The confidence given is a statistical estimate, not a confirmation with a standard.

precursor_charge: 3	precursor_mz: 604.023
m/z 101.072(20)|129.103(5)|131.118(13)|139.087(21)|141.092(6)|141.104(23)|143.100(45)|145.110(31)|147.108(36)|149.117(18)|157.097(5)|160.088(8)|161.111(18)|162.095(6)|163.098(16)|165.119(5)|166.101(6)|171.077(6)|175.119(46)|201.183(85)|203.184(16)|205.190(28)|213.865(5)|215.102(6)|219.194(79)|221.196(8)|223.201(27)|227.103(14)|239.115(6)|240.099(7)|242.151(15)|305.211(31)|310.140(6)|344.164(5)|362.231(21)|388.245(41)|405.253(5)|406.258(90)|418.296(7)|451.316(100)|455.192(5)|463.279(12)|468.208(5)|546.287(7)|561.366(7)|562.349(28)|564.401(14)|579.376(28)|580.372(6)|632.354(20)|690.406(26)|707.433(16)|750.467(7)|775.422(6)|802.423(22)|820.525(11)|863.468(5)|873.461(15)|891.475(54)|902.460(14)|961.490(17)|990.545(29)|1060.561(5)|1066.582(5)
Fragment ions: 451.316: y1 +K(itraq8); 579.376: y2 +Q; 707.433: y3 +Q; 820.525: y4 +L; 406.258: b1 +(itraq8)-T; 632.354: b3 +PE; 891.475: b6 +TSA; 990.545: b7 +V; 561.366: y2-H2O; 562.349: y2-NH3; 690.406: y3-NH3; 802.423: b5-H2O; 873.461: b6-H2O; 101.072: immonium Q; 305.211: cleaved tag
Top hit: (itraq8)-TPETSAVLQQK(itraq8) 99%
Mods: an iTRAQ 8-plex tag on the N-terminus and an iTRAQ 8-plex tag on K11 | Calculated monoisotopic mass: 1809.0457 Da | Share of listed intensity explained: 38% | Measured neutral mass: 1809.047 Da

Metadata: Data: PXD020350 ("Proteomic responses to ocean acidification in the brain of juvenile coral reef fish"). The sample was sourced from Acanthochromis polyacanthus. The study examines how elevated CO2 (short-term, long-term developmental and inter-generational exposure) affects the brain proteome of 5-week-old juvenile spiny damselfish whose parents were either behaviourally sensitive or tolerant to elevated CO2. Pools of three brains per treatment and parental phenotype were labelled with iTRAQ 8-plex, giving two experiments (two family lines) each mixing four CO2 treatments for two parental phenotypes. The sample: material: whole brain; time: juvenile, 5 weeks old; extract: protein, tryptic peptides, SCX fractionated; mixed channels: control and elevated CO2 (short-term, long-term, inter-generational) for sensitive and tolerant parental phenotypes. Enzyme: trypsin. The experiment used Q Exactive HF as its mass spectrometer.